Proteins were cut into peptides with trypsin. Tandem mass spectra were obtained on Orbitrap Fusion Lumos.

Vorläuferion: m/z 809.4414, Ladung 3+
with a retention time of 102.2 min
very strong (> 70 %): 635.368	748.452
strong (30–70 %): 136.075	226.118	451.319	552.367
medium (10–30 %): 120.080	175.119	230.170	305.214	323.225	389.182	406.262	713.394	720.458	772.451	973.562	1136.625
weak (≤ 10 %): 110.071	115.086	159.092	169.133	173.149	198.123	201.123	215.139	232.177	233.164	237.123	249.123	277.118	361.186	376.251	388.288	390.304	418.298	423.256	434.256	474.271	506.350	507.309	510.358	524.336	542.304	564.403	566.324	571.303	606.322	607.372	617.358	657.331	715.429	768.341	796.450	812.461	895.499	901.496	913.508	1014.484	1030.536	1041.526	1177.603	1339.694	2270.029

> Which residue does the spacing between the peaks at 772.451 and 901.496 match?
Here the gap is 129.045, a match for glutamate (E) with its residue mass of 129.043.

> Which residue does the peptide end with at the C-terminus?
Lysine, K.

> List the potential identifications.
[TMTpro]-TTQIPQYLFEEGYTK[TMTpro] (prob. 99%)

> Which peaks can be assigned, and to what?
- y1, 451.319
- y2, 552.367
- y3, 715.429
- y4, 772.451
- y5, 901.496
- y6, 1030.536
- y7, 1177.603
- b1, 406.262
- b2, 507.309
- b3, 635.368
- b4, 748.452
- b6, 973.562
- b7, 1136.625
- b3-H2O, 617.358
- a3, 607.372
- a4, 720.458
- internal PQ-CO, 198.123
- internal PQ, 226.118
- internal FE-CO, 249.123
- internal FE, 277.118
- internal PQY, 389.182
- immonium F, 120.080
- immonium Y, 136.075
- tag ion, 305.214

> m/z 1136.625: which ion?
m/z 1136.625 is labelled b7, which refers to the first 7 residues (TTQIPQY), charge 1+.

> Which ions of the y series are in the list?
y1, y2, y3, y4, y5, y6 and y7.